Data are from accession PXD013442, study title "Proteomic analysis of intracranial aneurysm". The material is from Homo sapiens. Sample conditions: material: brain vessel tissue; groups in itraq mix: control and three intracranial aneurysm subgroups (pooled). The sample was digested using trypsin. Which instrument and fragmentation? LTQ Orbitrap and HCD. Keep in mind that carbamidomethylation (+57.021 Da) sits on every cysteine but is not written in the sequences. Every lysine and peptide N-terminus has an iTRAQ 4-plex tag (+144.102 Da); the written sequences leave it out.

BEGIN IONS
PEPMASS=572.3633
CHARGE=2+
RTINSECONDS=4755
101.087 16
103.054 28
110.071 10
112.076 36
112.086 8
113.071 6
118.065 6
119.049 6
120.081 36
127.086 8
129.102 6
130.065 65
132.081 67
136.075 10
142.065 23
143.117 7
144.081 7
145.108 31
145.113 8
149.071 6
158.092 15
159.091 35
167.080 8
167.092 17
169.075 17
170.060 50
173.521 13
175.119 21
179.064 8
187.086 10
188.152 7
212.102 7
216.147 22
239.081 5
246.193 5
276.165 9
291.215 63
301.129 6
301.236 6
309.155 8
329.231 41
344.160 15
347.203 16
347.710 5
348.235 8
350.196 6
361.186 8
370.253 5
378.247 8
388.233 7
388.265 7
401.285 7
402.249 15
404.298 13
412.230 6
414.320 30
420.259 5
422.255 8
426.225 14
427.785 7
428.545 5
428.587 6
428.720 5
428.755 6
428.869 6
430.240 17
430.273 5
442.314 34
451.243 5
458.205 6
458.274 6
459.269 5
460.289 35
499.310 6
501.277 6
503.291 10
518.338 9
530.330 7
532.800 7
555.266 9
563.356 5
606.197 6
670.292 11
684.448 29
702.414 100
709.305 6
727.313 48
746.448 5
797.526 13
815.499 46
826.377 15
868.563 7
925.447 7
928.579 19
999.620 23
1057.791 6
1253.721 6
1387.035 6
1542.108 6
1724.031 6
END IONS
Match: ALIEILATR [99%]
Elemental formula: C49[13C]3H94N13[15N]O14 | Matched intensity: 32% | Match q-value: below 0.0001 | From protein: Annexin A6 (ANXA6, P08133) | Residues: 457-465 | Residues the ladder does not order: E4-I5
Annotation:
- 702.41: y6
- 815.50: y7
- 329.23: b2
- 460.29: y4
- 442.31: b3
- 145.11: tag ion
- 414.32: a3
- 684.45: b5
- 216.15: b1
- 175.12: y1
- 928.58: y8
- 347.20: y3
- 158.09: y1-NH3
- 797.53: b6
- 276.17: y2
- 112.09: immonium R-NH3
- 188.15: a1
- 868.56: b7
- 301.24: a2
- 563.36: precursor-H2O²⁺